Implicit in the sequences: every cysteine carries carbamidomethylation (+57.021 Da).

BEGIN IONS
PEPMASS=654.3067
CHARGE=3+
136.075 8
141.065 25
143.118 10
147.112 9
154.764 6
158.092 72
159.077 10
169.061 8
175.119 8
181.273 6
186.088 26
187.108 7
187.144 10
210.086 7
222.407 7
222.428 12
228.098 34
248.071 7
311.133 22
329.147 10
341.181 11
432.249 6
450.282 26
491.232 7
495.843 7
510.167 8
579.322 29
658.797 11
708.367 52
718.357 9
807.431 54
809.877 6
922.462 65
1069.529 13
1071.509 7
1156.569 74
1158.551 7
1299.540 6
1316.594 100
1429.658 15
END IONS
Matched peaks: y1 147.11; y3 450.28; y4 579.32; y5 708.37; y6 807.43; y7 922.46; y8 1069.53; y9 1156.57; y10 1316.59; y10++ 658.80; y11 1429.66; b2 186.09; b2-NH3 169.06; a2 158.09; internal TG-H2O 141.07; internal TG 159.08; internal CS 248.07; internal CSFD 510.17
ID: NATGSTICSFDVEEFRK, 0.99
Chemical formula: C83H129N23O30S | Bonds covered: 11 of 16 | Measured neutral mass: 1959.898 Da

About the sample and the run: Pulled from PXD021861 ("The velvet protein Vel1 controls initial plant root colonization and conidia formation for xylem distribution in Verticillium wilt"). Source species: Verticillium dahliae JR2. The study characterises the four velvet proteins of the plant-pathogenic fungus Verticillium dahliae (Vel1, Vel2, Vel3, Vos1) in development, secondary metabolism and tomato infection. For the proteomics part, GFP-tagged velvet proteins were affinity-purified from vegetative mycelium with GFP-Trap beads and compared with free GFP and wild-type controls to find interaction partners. The sample: strain: JR2; material: mycelium; medium: potato dextrose medium; time: 72 h growth; extract: GFP-Trap affinity pull-down. The protein sample was treated with trypsin for digestion. Data were collected on Q Exactive HF. Fragments with a clear isotope pattern were recalculated as singly charged ions.